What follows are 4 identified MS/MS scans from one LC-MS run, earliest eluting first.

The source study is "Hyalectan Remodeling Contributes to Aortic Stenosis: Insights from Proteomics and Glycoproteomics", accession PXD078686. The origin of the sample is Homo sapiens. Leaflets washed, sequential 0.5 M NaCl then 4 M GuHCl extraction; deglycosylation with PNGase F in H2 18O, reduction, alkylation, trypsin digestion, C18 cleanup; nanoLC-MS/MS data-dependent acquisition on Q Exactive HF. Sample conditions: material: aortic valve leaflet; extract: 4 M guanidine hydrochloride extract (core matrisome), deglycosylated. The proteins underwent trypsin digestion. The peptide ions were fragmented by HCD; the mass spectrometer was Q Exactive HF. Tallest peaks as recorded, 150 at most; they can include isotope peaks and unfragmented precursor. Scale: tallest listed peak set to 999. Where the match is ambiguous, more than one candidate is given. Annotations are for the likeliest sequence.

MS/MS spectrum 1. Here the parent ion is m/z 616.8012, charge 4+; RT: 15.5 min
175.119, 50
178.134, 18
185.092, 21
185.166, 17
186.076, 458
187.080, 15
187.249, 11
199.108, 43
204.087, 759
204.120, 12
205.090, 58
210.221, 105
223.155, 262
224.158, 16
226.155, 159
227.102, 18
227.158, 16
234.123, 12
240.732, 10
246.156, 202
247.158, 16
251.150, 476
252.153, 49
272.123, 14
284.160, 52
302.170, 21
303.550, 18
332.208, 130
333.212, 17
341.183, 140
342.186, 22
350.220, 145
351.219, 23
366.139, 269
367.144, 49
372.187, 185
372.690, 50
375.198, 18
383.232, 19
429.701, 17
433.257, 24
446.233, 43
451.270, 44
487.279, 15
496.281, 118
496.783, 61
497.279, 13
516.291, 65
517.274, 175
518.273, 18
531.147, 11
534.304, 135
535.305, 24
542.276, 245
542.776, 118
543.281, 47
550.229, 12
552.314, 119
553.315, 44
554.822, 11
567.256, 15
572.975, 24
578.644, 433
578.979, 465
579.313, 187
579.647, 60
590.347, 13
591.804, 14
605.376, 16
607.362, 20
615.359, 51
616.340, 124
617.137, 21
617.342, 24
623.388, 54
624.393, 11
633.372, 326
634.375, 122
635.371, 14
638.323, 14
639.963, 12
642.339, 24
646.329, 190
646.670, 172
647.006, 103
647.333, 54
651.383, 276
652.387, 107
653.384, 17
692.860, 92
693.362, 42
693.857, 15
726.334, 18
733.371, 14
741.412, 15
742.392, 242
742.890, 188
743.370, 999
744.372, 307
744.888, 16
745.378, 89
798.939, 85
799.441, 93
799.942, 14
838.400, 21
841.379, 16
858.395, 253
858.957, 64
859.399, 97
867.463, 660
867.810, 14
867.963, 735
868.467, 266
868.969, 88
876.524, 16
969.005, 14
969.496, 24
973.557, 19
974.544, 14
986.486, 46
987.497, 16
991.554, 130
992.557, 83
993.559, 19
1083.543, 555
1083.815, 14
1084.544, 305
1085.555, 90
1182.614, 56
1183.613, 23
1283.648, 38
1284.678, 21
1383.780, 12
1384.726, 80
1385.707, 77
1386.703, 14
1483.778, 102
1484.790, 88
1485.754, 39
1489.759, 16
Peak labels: 175.119 y1, 246.156 y2, 375.198 y3, 446.233 y4, 517.274 y5, 743.370 y7, 372.187 y7 2+, 858.395 y8, 429.701 y8 2+, 986.486 y9, 1083.543 y10, 542.276 y10 2+, 1182.614 y11, 591.804 y11 2+, 1283.648 y12, 642.339 y12 2+, 692.860 y13 2+, 1483.778 y14, 742.392 y14 2+, 798.939 y15 2+, 251.150 b2, 350.220 b3, 451.270 b4, 552.314 b5, 651.383 b6, 876.524 b8, 991.554 b9, 496.281 b9 2+, 744.888 b14 2+, 726.334 y7-NH3, 841.379 y8-NH3, 332.208 b3-H2O, 433.257 b4-H2O, 534.304 b5-H2O, 633.372 b6-H2O, 973.557 b9-H2O, 487.279 b9-H2O 2+, 223.155 a2, 623.388 a6, 186.076 HexNAc-H2O, 204.087 HexNAc, 366.139 HexHexNAc, 578.644 Y0 3+, 646.329 Y1 3+, 867.463 Y0 2+, 969.005 Y1 2+, 199.108 internal PE-CO, 226.155 internal PK, 227.102 internal PE, 272.123 internal EAA, 284.160 internal VTT-H2O, 302.170 internal VTT, 341.183 internal PKD, 187.080 HexNAc-H2O 13C, 205.090 HexNAc 13C, 224.158 a2 13C, 227.158 internal PK 13C, 247.158 y2 13C, 252.153 b2 13C, 333.212 b3-H2O 13C, 342.186 internal PKD 13C, 367.144 HexHexNAc 13C, 372.690 y7 2+ 13C, 496.783 b9 2+ 13C, 518.273 y5 13C, 535.305 b5-H2O 13C, 542.776 y10 2+ 13C, 543.281 y10 2+ 13C2, 553.315 b5 13C, 578.979 Y0 3+ 13C, 579.313 Y0 3+ 13C2, 579.647 Y0 3+ 13C3, 624.393 a6 13C, 634.375 b6-H2O 13C, 652.387 b6 13C, 693.362 y13 2+ 13C, 693.857 y13 2+ 13C2, 742.890 y14 2+ 13C, 744.372 y7 13C, 745.378 y7 13C2, 799.441 y15 2+ 13C, 799.942 y15 2+ 13C2, 859.399 y8 13C, 867.963 Y0 2+ 13C, 868.467 Y0 2+ 13C2, 868.969 Y0 2+ 13C3, 987.497 y9 13C, 992.557 b9 13C, 993.559 b9 13C2, 1084.544 y10 13C, 1085.555 y10 13C2, 1183.613 y11 13C, 1484.790 y14 13C
Ranking:
- HLVTTVPKDPEAAEAR with O-linked sugar of composition HexNAc2Hex2 (+730.264 Da); the site is not settled	probable

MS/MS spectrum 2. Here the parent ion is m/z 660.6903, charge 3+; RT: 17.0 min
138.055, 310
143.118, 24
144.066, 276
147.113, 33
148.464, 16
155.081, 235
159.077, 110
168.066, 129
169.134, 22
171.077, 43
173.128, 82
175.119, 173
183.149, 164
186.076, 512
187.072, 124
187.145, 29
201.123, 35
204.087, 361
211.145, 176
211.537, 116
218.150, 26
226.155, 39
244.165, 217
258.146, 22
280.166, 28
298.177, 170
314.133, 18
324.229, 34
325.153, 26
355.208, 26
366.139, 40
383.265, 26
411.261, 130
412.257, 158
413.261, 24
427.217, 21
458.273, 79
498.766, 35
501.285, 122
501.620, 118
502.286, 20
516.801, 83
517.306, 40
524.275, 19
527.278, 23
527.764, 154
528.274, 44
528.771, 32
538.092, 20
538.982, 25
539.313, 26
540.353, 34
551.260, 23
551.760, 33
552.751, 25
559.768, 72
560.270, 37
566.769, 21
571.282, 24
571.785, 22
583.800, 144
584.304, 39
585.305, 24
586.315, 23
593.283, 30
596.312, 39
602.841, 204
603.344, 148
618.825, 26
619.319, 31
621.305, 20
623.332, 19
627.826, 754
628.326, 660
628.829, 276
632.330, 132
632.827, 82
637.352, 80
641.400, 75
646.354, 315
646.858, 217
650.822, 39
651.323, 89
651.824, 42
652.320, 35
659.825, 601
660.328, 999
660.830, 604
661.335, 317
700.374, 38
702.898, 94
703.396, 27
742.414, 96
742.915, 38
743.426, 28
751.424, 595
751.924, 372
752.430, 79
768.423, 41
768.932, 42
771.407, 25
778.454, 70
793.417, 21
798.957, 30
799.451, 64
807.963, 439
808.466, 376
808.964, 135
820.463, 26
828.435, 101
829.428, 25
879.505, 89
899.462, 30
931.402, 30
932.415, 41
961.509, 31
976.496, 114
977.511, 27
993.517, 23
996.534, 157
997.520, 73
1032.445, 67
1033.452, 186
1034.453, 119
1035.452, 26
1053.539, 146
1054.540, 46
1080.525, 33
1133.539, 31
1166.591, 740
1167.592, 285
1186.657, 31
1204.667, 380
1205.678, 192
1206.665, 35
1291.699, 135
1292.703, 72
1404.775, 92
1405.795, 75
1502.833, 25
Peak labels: 147.113 y1, 244.165 y2, 412.257 y4, 540.353 y5, 641.400 y6, 778.454 y7, 879.505 y8, 1204.667 y11, 602.841 y11 2+, 1291.699 y12, 646.354 y12 2+, 1404.775 y13, 702.898 y13 2+, 751.424 y14 2+, 501.285 y14 3+, 211.145 b2, 324.229 b3, 411.261 b4, 637.352 b6, 226.155 y2-H2O, 298.177 y3-NH3, 742.414 y14-H2O 2+, 1186.657 b11-NH3, 183.149 a2, 383.265 a4, 138.055 HexNAc fragment, 144.066 HexNAc fragment, 168.066 HexNAc-2H2O, 186.076 HexNAc-H2O, 204.087 HexNAc, 366.139 HexHexNAc, 538.982 Y0 3+, 807.963 Y0 2+, 173.128 internal LS-CO, 201.123 internal LS, 314.133 internal SPE, 427.217 internal LSPE, 524.275 internal PLSPE, 413.261 y4 13C, 501.620 y14 3+ 13C, 539.313 Y0 3+ 13C, 603.344 y11 2+ 13C, 646.858 y12 2+ 13C, 703.396 y13 2+ 13C, 742.915 y14-H2O 2+ 13C, 751.924 y14 2+ 13C, 752.430 y14 2+ 13C2, 808.466 Y0 2+ 13C, 808.964 Y0 2+ 13C2, 1205.678 y11 13C, 1292.703 y12 13C
Ranking:
- IPLSPEVTHTKPAPK, carrying O-linked sugar of composition HexNAc1Hex1 (+365.132 Da) at an undetermined site	probable

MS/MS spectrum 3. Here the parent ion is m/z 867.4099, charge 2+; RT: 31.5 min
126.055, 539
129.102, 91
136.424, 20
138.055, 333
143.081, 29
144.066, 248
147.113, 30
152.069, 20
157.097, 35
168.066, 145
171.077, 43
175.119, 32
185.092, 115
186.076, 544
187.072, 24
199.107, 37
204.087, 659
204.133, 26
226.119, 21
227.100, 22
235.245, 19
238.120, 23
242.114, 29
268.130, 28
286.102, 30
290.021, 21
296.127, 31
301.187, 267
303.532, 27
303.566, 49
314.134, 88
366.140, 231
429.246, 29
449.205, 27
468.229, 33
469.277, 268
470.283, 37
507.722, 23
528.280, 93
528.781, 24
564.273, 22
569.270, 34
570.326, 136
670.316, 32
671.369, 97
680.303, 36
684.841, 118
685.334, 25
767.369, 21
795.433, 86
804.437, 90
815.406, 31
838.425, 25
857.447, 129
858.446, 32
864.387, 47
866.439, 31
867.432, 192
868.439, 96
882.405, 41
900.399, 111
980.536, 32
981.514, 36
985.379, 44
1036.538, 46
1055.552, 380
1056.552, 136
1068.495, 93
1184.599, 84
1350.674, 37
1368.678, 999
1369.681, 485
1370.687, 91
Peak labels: 147.113 y1, 204.133 y2, 301.187 y3, 469.277 y5, 570.326 y6, 671.369 y7, 857.447 y8, 1055.552 y10, 528.280 y10 2+, 1184.599 y11, 185.092 b2, 314.134 b3, 900.399 b8, 1068.495 b10, 129.102 y1-H2O, 296.127 b3-H2O, 680.303 b6-H2O, 882.405 b8-H2O, 157.097 a2, 138.055 HexNAc fragment, 144.066 HexNAc fragment, 168.066 HexNAc-2H2O, 186.076 HexNAc-H2O, 204.087 HexNAc, 366.140 HexHexNAc, 684.841 Y0 2+, 1368.678 Y0, 199.107 internal PT, 226.119 internal APG, 227.100 internal PE, 470.283 y5 13C, 528.781 y10 2+ 13C, 858.446 y8 13C, 1056.552 y10 13C, 1369.681 Y0 13C, 1370.687 Y0 13C2
Ranking:
- SPEPTWTTPAPGK + O-linked sugar of composition HexNAc1Hex1 (+365.132 Da) (site open)	probable

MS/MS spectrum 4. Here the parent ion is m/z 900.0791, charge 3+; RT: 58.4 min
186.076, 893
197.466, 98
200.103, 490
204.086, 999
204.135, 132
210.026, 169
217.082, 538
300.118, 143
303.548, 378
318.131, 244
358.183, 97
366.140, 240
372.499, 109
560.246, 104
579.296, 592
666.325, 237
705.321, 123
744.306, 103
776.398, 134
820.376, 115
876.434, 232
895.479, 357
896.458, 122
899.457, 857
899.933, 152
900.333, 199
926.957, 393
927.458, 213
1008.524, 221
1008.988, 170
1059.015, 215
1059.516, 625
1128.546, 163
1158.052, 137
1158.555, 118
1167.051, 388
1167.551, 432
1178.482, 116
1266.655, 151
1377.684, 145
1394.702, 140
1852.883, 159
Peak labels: 204.135 y2, 579.296 y5, 666.325 y6, 895.479 y8, 1266.655 y11, 1394.702 y12, 876.434 y15 2+, 1852.883 y16, 926.957 y16 2+, 1059.015 y18 2+, 217.082 b2, 318.131 b3, 1377.684 y12-NH3, 300.118 b3-H2O, 1178.482 b10-H2O, 186.076 HexNAc-H2O, 204.086 HexNAc, 366.140 HexHexNAc, 1167.051 Y0 2+, 927.458 y16 2+ 13C, 1167.551 Y0 2+ 13C
Ranking:
- TDTYTDEIQEEITKSPFMGK plus O-linked sugar of composition HexNAc1Hex1 (+365.132 Da), site not determined	probable